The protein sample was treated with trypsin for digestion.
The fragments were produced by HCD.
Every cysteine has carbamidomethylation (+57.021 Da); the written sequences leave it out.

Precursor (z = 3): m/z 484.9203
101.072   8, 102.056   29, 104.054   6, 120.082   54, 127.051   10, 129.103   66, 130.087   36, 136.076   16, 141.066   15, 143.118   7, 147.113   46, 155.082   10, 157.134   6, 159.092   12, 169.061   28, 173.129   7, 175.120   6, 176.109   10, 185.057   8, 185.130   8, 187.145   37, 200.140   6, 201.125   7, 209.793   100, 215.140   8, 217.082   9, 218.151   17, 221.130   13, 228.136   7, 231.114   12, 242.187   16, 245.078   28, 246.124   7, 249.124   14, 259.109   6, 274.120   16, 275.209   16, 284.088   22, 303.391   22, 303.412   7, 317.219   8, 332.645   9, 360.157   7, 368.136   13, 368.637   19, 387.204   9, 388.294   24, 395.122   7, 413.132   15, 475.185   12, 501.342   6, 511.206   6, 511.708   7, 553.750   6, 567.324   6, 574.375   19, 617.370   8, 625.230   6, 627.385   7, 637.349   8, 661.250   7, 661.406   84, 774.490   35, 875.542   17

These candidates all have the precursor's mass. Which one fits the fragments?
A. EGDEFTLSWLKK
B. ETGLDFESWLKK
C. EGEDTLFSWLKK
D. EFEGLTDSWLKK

EGDEFTLSWLKK (A). The counts of b and y ions that match are 7 for A, 5 for B, 5 for C and 5 for D.

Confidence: 99%
Fragment matches:
ion	m/z
y5	661.406
y1-H2O	129.103
imm F	120.082
y1	147.113
int. TL-CO	187.145
y1-NH3	130.087
y6	774.490
a1	102.056
int. DE	245.078
b2-H2O	169.061
y3	388.294
b3-H2O	284.088
y4	574.375
y7	875.542
y2	275.209
int. LK	242.187
int. SW	274.120
b4-H2O	413.132
int. FT	249.124
int. FT-CO	221.130
imm W	159.092
int. FT-H2O	231.114
int. LSW	387.204
int. DE-CO	217.082
int. TL	215.140
int. LS	201.125
int. LS-CO	173.129
int. SW-CO	246.124
b6-H2O	661.250
y9-H2O²⁺	567.324